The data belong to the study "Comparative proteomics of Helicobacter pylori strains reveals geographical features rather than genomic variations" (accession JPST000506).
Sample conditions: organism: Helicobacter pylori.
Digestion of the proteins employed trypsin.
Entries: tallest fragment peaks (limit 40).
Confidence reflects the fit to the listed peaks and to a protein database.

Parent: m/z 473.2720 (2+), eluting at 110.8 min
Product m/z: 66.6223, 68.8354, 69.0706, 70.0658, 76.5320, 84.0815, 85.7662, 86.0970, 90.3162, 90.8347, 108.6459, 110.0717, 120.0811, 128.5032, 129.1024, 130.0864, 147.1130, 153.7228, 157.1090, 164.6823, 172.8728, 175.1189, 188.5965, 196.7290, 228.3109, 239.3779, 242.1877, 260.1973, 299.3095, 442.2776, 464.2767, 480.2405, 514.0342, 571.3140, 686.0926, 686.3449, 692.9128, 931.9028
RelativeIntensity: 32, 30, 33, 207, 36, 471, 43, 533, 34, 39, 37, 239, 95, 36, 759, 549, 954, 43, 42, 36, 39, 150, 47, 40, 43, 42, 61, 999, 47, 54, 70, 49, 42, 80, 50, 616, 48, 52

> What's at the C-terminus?
The residue is lysine (K).

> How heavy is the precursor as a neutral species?
Multiplying (m/z − 1.00728) by 2 gives a neutral mass of 944.529 Da.

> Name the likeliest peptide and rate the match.
  RVSVEDIK, 95%

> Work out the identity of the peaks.
mz,ion
84.0815,immonium K-NH3
86.0970,immonium L/I
129.1024,y1-H2O
130.0864,y1-NH3
147.1130,y1
242.1877,y2-H2O
260.1973,y2
442.2776,b4
686.3449,b6

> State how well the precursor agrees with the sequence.
The theoretical value, m/z 473.2718, yields a relative error of +0.4 ppm.

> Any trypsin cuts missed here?
1 (after R1).